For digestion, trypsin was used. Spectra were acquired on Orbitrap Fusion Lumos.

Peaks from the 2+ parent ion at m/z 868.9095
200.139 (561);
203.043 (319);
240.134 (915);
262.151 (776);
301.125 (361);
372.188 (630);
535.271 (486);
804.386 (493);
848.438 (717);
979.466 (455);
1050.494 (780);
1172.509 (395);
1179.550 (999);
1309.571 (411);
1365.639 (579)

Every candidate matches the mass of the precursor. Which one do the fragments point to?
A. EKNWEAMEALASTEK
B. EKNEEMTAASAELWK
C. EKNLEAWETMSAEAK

A; EKNWEAMEALASTEK. Ion types: b and y; matched: 8 for A, 3 for B and 3 for C.

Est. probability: 99%
Fragment matches: 535.271 -> y5; 848.438 -> y8; 979.466 -> y9; 1050.494 -> y10; 1179.550 -> y11; 1365.639 -> y12; 804.386 -> y14 2+; 372.188 -> b3; 240.134 -> b2-H2O